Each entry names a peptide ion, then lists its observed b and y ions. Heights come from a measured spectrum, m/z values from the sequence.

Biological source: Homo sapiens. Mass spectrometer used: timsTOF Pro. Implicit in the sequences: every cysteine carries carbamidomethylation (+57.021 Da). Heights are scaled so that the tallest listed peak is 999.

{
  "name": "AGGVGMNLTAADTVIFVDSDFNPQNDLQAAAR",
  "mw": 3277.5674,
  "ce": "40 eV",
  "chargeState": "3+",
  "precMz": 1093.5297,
  "ms2": [[388.230,540,"y4"],[516.289,377,"y5"],[542.281,999,"y10^2"],[599.302,925,"y11^2"],[858.443,429,"y8"],[872.429,451,"b10"],[1083.554,437,"y10"],[1197.597,311,"y11"],[1258.610,244,"b14"]]
}

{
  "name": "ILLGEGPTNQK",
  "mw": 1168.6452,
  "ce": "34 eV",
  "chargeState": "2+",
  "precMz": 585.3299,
  "ms2": [[340.259,360,"b3"],[389.214,795,"y3"],[587.315,476,"y5"],[644.336,469,"y6"],[773.379,557,"y7"],[830.400,999,"y8"],[943.484,700,"y9"],[1056.568,652,"y10"]]
}

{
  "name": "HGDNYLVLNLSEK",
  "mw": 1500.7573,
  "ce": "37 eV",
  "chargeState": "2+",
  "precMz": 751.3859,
  "ms2": [[363.187,999,"y3"],[587.221,453,"b5"],[590.314,131,"y5"],[700.305,366,"b6"],[703.398,349,"y6"],[799.373,317,"b7"],[912.457,153,"b8"],[915.551,240,"y8"],[1026.500,115,"b9"],[1139.584,486,"b10"],[1226.616,344,"b11"]]
}

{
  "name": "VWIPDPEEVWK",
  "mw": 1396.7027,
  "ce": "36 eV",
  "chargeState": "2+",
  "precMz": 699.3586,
  "ms2": [[286.155,458,"b2"],[333.192,536,"y2"],[432.261,229,"y3"],[561.303,302,"y4"],[690.346,298,"y5"],[787.398,999,"y6"],[902.425,330,"y7"],[966.457,339,"b8"],[999.478,586,"y8"],[1112.562,215,"y9"]]
}

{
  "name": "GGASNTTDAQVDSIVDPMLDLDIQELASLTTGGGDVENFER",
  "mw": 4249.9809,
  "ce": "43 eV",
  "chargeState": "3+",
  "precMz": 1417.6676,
  "ms2": [[565.273,711,"y4"],[589.258,81,"b7"],[694.315,774,"y5"],[704.285,450,"b8"],[775.322,747,"b9"],[897.929,864,"y17^2"],[903.380,531,"b10"],[908.411,450,"y7"],[961.958,891,"y18^2"],[965.432,351,"y8"],[1002.449,621,"b11"],[1018.500,621,"y19^2"],[1022.454,459,"y9"],[1079.475,243,"y10"],[1132.556,846,"y21^2"],[1180.523,999,"y11"],[1281.571,945,"y12"],[1317.592,630,"b14"],[1394.655,378,"y13"],[1416.660,378,"b15"],[1418.171,216,"y26^2"],[1467.705,666,"y27^2"],[1481.687,459,"y14"]]
}

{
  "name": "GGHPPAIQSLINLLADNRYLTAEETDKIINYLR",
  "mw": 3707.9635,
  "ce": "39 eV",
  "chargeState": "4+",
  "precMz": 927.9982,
  "ms2": [[252.109,757,"b3"],[460.290,747,"y7^2"],[517.252,263,"b6"],[536.301,337,"b11^2"],[565.309,862,"y4"],[678.393,683,"y5"],[697.370,978,"y11^2"],[791.477,999,"y6"],[958.510,641,"b10"],[1072.584,641,"b20^2"],[1135.647,810,"y9"]]
}

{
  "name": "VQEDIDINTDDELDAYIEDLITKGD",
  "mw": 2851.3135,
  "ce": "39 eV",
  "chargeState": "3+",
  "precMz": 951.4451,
  "ms2": [[319.161,566,"y3"],[420.209,999,"y4"],[472.204,420,"b4"],[533.293,410,"y5"],[585.288,255,"b5"],[700.315,598,"b6"],[733.375,433,"y13^2"],[761.404,274,"y7"],[797.896,415,"y14^2"],[813.399,679,"b7"],[890.447,447,"y8"],[927.442,716,"b8"],[1003.531,224,"y9"],[1028.490,119,"b9"],[1077.010,228,"y19^2"],[1143.516,100,"b10"],[1166.594,233,"y10"],[1237.631,114,"y11"],[1258.543,228,"b11"],[1352.658,46,"y12"]]
}

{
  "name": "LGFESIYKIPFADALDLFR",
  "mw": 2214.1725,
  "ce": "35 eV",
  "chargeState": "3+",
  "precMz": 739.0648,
  "ms2": [[218.139,458,"y3^2"],[318.181,172,"b3"],[322.187,293,"y2"],[435.271,195,"y3"],[447.224,188,"b4"],[534.256,259,"b5"],[534.280,330,"y9^2"],[550.298,585,"y4"],[574.821,367,"b10^2"],[582.806,999,"y10^2"],[639.348,74,"y11^2"],[647.340,205,"b6"],[648.355,118,"b11^2"],[663.382,602,"y5"],[703.396,333,"y12^2"],[734.420,232,"y6"],[784.927,256,"y13^2"],[810.403,289,"b7"],[841.469,346,"y14^2"],[849.446,155,"y7"],[884.985,367,"y15^2"],[920.484,282,"y8"],[938.498,269,"b8"],[949.507,215,"y16^2"],[1023.041,161,"y17^2"],[1051.552,336,"y18^2"],[1051.582,202,"b9"],[1067.552,124,"y9"],[1164.605,357,"y10"]]
}

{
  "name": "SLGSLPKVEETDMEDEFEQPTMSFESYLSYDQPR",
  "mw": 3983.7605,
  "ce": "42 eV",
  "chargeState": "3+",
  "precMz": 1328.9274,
  "ms2": [[515.257,884,"y4"],[678.321,692,"y5"],[765.353,602,"y6"],[782.477,704,"b8"],[878.437,756,"y7"],[880.898,858,"b16^2"],[910.912,999,"y15^2"],[1039.462,243,"y17^2"],[1082.983,897,"b19^2"],[1177.518,461,"y19^2"],[1291.070,704,"b23^2"],[1404.643,628,"y11"]]
}

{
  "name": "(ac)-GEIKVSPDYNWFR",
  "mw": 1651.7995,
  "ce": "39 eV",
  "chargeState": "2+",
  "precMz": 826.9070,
  "ms2": [[229.082,783,"b2"],[342.166,891,"b3"],[470.261,554,"b4"],[569.329,823,"b5"],[622.310,959,"y4"],[656.361,904,"b6"],[785.373,742,"y5"],[868.441,135,"b8"],[997.453,999,"y7"],[1084.485,810,"y8"],[1183.553,419,"y9"],[1311.648,297,"y10"]]
}

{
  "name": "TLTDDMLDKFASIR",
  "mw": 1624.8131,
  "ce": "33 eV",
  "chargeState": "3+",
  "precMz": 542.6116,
  "ms2": [[375.235,728,"y3"],[446.272,258,"y4"],[540.797,342,"y9^2"],[546.241,561,"b5"],[593.341,464,"y5"],[598.311,838,"y10^2"],[655.824,754,"y11^2"],[706.348,999,"y12^2"],[721.436,464,"y6"],[836.462,619,"y7"],[949.547,316,"y8"],[1195.614,664,"y10"],[1310.641,406,"y11"]]
}